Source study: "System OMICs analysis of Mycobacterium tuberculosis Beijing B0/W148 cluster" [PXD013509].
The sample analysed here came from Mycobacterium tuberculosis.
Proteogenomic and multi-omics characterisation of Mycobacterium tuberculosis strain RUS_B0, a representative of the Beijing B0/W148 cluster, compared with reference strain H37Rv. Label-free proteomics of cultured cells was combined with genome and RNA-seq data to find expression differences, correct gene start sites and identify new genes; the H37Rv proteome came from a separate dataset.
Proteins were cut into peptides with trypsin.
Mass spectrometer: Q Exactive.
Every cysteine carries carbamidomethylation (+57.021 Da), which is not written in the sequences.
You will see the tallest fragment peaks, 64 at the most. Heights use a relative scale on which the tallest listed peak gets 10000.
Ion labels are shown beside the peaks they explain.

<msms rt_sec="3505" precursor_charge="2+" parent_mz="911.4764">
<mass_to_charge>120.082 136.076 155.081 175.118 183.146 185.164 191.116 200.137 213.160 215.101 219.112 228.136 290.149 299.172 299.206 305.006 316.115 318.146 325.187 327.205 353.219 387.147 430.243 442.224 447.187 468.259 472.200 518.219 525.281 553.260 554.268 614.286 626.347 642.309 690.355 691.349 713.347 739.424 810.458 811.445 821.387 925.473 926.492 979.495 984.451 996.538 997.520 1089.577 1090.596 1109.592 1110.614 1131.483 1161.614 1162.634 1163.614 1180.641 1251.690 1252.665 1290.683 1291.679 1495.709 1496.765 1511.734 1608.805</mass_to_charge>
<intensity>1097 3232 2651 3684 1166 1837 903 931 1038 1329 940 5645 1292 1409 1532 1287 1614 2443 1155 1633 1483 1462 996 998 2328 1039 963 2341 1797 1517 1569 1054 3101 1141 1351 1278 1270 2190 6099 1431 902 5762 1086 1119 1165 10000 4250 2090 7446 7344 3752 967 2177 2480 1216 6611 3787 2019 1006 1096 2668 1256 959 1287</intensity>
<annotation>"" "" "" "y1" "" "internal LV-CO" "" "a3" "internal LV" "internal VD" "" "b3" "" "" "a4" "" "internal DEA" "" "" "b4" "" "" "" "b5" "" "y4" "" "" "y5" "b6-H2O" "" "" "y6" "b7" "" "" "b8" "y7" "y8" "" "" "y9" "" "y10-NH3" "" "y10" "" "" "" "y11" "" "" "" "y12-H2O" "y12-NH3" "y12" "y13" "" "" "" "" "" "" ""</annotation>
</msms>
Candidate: GGLVDEAALADAITGGHVR (near certain, 99%)
Modifications: none; Chemical formula: C77H128N24O27; Theoretical neutral mass: 1820.9381 Da; Error: +0.1 ppm; Explained intensity: 53%; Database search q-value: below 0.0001; Protein: D-3-phosphoglycerate dehydrogenase (serA, P9WNX3); Species: Mycobacterium tuberculosis; Stretches of unproven order: G1-L3, G16-V18